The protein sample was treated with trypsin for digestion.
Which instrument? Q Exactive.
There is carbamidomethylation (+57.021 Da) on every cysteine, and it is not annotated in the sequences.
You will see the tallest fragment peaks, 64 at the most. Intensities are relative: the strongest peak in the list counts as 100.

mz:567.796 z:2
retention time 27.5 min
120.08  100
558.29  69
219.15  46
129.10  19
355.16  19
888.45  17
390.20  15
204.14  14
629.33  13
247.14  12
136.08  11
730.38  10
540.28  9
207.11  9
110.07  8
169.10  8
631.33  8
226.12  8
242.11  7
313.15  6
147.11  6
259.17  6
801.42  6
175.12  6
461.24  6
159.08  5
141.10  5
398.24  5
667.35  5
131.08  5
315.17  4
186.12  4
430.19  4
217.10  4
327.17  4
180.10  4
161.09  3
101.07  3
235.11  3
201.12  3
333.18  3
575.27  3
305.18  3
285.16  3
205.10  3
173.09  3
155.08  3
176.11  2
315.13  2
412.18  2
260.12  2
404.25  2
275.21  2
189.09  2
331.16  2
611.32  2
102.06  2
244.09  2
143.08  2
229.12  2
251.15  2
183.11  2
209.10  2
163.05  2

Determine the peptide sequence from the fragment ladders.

Precursor m/z = 567.796, charge = 2+, neutral mass = 1133.577 Da.

y ladder as read from the C-terminus, with water plus a proton (19.018) as the base:
y1 147.11: +128.09 = K
y2 204.14: +57.03 = G
y3 333.18: +129.04 = E
y4 390.20: +57.02 = G
y5 461.24: +71.04 = A
y6 558.29: +97.05 = P
y7 629.33: +71.04 = A
y8 730.38: +101.05 = T
y9 801.42: +71.04 = A
y10 888.45: +87.03 = S
Delta (MH+ - last y): 246.13 = maybe F + V; order not shown

Sequence with mass gaps: (246.13 Da)SATAPAGEGK.

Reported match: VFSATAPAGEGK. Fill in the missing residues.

VF weighs 246.137, for the gap of 246.13.
Calculated mass 1133.572 Da; observed 1133.577 Da.

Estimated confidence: very high, 99%
Fragment annotation:
102.06 → imm. E
120.08 → imm. F
129.10 → y1-H2O
131.08 → internal-SA-CO
141.10 → internal-AP-CO
147.11 → y1
155.08 → internal-AT-H2O
159.08 → internal-SA
169.10 → internal-AP
173.09 → internal-AT
186.12 → y2-H2O
204.14 → y2
207.11 → internal-FS-CO
217.10 → internal-FS-H2O
219.15 → a2
226.12 → internal-PAG
235.11 → internal-FS
242.11 → internal-SAT-H2O
244.09 → internal-GEG
247.14 → b2
260.12 → internal-SAT
315.13 → internal-AGEG
315.17 → y7++
331.16 → internal-SATA
333.18 → y3
355.16 → internal-PAGE
390.20 → y4
412.18 → internal-PAGEG
461.24 → y5
540.28 → y6-H2O
558.29 → y6
611.32 → y7-H2O
629.33 → y7
730.38 → y8
801.42 → y9
888.45 → y10